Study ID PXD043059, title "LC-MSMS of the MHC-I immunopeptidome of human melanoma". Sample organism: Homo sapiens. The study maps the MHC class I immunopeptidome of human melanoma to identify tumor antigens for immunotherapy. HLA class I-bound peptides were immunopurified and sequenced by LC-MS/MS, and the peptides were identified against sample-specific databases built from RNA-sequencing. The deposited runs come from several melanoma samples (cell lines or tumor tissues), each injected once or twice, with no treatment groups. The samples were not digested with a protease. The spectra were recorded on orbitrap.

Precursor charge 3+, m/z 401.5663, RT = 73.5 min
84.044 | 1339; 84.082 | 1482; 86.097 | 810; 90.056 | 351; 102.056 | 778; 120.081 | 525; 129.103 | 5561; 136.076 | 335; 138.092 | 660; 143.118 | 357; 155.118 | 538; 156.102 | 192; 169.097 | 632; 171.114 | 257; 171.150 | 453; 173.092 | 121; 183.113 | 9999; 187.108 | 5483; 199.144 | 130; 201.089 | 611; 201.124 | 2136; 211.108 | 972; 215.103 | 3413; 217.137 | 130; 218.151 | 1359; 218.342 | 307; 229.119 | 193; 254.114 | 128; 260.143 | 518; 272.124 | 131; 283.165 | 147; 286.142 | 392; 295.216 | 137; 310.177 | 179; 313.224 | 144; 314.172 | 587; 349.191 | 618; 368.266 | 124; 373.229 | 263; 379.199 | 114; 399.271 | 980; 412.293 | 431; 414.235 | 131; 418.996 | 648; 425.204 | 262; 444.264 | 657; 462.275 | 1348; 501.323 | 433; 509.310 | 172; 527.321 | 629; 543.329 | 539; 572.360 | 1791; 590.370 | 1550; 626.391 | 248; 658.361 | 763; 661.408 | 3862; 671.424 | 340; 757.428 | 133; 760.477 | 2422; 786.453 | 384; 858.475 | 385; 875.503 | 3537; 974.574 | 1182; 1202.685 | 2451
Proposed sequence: EVVDVAKLMKA
Confidence: very high
Alternative assignments: n/a
Calculated monoisotopic mass: 1201.6740 Da
Matched intensity: 45%
Bonds covered: 9 of 10
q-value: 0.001
Neutral mass: 1201.677 Da
Ions assigned: y1 +A 90.056, y2 +K 218.151, y3 +M 349.191, y4 +L 462.275, y5 +K 590.370, y6 +A 661.408, y7 +V 760.477, y8 +D 875.503, y9 +V 974.574, b2 +EV 229.119, y4-H2O 444.264, y8-NH3 858.475, b2-H2O 211.108, b3-H2O 310.177, b4-H2O 425.204, a1 102.056, a2 201.124, p 1202.685, internal DVA 286.142, internal AKL 313.224, internal VVD 314.172, internal KLM 373.229, internal VAKL 412.293, internal DVAK 414.235, internal KLMK 501.323, immonium E-H2O 84.044, immonium K-NH3 84.082, immonium L/I 86.097